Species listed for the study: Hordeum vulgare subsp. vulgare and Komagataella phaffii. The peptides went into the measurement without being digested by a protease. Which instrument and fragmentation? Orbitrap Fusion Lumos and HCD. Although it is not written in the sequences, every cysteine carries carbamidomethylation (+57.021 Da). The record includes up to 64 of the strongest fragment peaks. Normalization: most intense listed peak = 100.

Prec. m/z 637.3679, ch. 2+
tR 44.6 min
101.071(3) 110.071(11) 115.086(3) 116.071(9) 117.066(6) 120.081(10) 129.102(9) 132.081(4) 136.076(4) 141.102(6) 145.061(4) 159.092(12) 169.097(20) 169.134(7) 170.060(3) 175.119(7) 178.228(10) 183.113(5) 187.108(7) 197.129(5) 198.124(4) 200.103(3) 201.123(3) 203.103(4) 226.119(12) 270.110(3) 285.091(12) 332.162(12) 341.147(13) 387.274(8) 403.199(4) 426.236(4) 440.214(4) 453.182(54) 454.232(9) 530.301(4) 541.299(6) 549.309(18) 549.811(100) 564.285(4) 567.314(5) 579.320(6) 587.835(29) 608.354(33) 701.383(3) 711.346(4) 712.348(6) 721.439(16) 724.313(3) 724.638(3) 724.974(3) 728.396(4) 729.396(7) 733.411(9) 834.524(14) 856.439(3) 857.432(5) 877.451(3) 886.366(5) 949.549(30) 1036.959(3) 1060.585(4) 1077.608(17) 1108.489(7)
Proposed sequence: VPQDIIPRPAPA
Certainty: 99%
Formula: C58H96N16O16; Mass error: +1.7 ppm; Explained intensity: 35%; Measured neutral mass: 1272.721 Da
Interpreted peaks:
m/z 187.11: y2
m/z 608.35: y6
m/z 721.44: y7
m/z 834.52: y8
m/z 949.55: y9
m/z 1077.61: y10
m/z 587.84: y11(2+)
m/z 197.13: b2
m/z 440.21: b4
m/z 169.10: y2-18
m/z 1060.59: y10-17
m/z 530.30: y10-18(2+)
m/z 579.32: y11-17(2+)
m/z 169.13: a2
m/z 341.15: internal PQD
m/z 454.23: internal PQDI
m/z 567.31: internal PQDII
m/z 101.07: imm. Q